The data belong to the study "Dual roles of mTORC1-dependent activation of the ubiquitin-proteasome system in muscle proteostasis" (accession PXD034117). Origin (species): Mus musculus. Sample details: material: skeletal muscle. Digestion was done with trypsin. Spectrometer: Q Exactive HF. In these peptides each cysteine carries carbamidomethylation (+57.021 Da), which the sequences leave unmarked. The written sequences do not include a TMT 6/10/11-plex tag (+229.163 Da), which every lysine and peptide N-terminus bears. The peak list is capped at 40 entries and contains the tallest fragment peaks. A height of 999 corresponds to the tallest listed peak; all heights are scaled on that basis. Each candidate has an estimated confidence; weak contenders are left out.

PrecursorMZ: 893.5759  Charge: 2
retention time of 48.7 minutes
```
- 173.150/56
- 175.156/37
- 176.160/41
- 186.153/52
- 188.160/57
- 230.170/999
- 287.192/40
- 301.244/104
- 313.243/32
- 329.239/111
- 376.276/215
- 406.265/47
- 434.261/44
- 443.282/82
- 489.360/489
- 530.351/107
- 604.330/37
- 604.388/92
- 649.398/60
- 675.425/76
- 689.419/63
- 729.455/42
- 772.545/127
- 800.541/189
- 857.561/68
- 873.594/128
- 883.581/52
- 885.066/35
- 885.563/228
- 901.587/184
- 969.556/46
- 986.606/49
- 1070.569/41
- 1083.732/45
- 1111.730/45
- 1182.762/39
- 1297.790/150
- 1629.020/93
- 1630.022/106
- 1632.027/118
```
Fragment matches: y1 376.28, y2 489.36, y3 604.39, y4 675.43, y6 885.56, y7 986.61, y9 2+ 729.46, b1 329.24, b2 443.28, b3 800.54, b4 901.59, b6 1111.73, b7 1182.76, b8 1297.79, b8 2+ 649.40, b4-H2O 883.58, a1 301.24, a3 772.55, a4 873.59, a6 1083.73, prec-NH3 2+ 885.07, whole tag 230.17
Proposed peptides:
1. VNKTPIADLK (confidence 99%)
Mods: only the fixed ones
Molecular formula: C73[13C]12H147N16[15N]3O21
Calculated mass: 1785.1333 Da
Explained intensity: 77%
Backbone bonds with an ion: 8 of 9
Protein: Titin (Ttn, A2ASS6)
Position in protein: 19541-19550